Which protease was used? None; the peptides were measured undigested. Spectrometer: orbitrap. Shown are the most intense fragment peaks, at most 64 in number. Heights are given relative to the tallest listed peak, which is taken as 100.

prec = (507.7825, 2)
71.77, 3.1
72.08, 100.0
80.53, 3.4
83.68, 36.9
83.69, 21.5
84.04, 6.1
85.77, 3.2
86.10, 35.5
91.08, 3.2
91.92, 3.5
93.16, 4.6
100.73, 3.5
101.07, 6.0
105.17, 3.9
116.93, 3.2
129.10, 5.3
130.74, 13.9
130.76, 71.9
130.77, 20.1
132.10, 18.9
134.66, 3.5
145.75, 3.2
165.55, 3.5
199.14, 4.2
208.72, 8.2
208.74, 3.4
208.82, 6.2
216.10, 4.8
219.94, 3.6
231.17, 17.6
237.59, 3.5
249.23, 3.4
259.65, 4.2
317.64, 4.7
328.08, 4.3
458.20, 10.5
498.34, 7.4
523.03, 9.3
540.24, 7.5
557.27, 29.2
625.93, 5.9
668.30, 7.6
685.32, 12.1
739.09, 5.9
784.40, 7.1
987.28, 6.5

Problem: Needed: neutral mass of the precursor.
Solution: It comes to 1013.550 Da, via (m/z − 1.00728) × 2.

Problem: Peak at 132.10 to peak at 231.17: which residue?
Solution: Gap 99.07: valine (V), residue mass 99.07.

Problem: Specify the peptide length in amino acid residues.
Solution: Residue count: 9.

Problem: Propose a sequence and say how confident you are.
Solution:
* SQNQVQVVL: 0.99

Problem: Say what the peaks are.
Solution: 72.08 imm V | 84.04 imm Q-NH3 | 86.10 imm L/I | 101.07 imm Q | 132.10 y1 | 199.14 int VV | 216.10 b2 | 231.17 y2 | 458.20 b4 | 540.24 b5-NH3 | 557.27 b5 | 668.30 b6-NH3 | 685.32 b6 | 784.40 b7

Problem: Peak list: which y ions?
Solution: y1 and y2.

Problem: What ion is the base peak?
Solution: Ion: imm V. m/z: 72.08. Corresponds to the immonium ion of valine.

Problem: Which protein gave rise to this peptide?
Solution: RUS family member 1 (RUSF1, Q96GQ5), residues 361 to 369.